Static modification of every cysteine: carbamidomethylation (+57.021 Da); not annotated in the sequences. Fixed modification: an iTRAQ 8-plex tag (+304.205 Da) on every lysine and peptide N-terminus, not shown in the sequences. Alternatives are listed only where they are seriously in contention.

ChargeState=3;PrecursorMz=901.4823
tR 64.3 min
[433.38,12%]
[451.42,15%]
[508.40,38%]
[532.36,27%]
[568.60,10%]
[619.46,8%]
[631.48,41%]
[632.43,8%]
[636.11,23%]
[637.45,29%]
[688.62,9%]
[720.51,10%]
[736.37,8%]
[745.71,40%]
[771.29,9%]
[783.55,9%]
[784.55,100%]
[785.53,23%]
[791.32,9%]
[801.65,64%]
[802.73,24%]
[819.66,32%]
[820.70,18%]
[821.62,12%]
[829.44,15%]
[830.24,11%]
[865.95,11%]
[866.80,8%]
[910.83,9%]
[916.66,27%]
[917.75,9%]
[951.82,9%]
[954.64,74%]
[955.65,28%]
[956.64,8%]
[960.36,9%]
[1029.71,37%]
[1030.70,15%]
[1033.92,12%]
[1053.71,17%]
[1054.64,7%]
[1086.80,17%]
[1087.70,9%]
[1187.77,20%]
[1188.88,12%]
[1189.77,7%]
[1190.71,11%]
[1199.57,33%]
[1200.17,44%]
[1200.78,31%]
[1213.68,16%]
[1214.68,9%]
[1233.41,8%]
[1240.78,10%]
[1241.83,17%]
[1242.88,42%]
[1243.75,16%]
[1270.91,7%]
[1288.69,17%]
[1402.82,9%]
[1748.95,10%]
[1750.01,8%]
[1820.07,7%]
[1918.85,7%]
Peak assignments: 451.42 is y1 +K, 508.40 is y2 +G, 637.45 is y3 +E, 784.55 is y4 +M(+15.99), 954.64 is y6 +AV, 1053.71 is y7 +V, 1213.68 is y8 +C, 951.82 is y15^2+, 433.38 is b2 +GA, 532.36 is b3 +V, 631.48 is b4 +V, 688.62 is b5 +G, 801.65 is b6 +I, 916.66 is b7 +D, 1029.71 is b8 +L, 1086.80 is b9 +G, 1187.77 is b10 +T, 1288.69 is b11 +T, 1402.82 is b12 +N, 745.71 is b13^2+ +S, 1748.95 is b15 +CV, 1820.07 is b16 +A, 910.83 is b16^2+, 960.36 is b17^2+ +V, 1033.92 is b18^2+ +M(+15.99), 619.46 is y3-H2O, 783.55 is b6-H2O, 1270.91 is b11-H2O, 636.11 is b11-H2O^2+, 736.37 is b13-H2O^2+, 865.95 is b15-H2O^2+, 632.43 is b4 isotope, 785.53 is y4 isotope, 802.73 is b6 isotope, 917.75 is b7 isotope, 955.65 is y6 isotope, 1030.70 is b8 isotope, 1054.64 is y7 isotope, 1087.70 is b9 isotope, 1188.88 is b10 isotope, 1214.68 is y8 isotope, 1750.01 is b15 isotope
Best match: GAVVGIDLGTTNSCVAVM(+15.99)EGK
Estimated probability: 99%
Lower-ranked matches: none found
Matched intensity: 70% | Bonds covered: 19 of 20 | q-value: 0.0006 | Protein match: Stress-70 protein, mitochondrial (Hspa9, P48721) | Protein positions: 53-73 | Measured neutral mass: 2701.425 Da

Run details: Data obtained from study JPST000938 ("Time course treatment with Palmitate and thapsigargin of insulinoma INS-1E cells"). The sample was sourced from Rattus rattus. Recorded for this sample: material: INS-1E insulinoma cells; strain: INS-1E. The peptides result from digestion with trypsin. Instrument used: LTQ Orbitrap Velos. Fragmentation used: CID. Fragments were measured at unit resolution, so match them within 0.5 m/z.